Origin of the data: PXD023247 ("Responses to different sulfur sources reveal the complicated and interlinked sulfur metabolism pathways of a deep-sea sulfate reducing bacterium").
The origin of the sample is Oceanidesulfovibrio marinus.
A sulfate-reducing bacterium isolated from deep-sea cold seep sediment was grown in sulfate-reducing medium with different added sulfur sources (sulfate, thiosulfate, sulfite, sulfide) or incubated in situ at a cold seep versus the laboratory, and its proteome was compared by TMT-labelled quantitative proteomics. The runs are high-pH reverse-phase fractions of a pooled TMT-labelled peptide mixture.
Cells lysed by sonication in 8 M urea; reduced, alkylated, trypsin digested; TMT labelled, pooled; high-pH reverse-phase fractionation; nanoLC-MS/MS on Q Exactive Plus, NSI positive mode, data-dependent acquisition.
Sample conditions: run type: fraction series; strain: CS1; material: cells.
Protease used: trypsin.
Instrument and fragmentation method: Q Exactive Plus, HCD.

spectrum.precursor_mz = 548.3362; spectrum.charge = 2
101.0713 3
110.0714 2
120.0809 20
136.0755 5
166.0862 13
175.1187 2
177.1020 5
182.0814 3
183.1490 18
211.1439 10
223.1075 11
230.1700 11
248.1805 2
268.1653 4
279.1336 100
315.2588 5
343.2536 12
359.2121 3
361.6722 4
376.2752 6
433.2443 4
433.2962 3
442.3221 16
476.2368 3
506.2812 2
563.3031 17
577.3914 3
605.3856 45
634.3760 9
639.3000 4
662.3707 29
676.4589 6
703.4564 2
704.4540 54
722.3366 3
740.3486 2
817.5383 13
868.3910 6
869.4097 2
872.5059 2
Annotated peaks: 182.0814 (y1+), 279.1336 (y2+), 343.2536 (b1+), 442.3221 (b2+), 605.3856 (b3+), 704.4540 (b4+), 817.5383 (b5+), 315.2588 (a1+), 577.3914 (a3+), 676.4589 (a4+), 183.1490 (internal IP-CO), 211.1439 (internal IP), 136.0755 (imm(Y)), 230.1700 (intact tag)
Hits:
  (tmt)-IVYVIPY - secure
Molecular formula: C53[13C]4H87N8[15N]O12 | Matched intensity: 65% | Backbone bonds with an ion: 6 of 6 | Measured neutral mass: 1094.658 Da | Specificity: one end was not made by the enzyme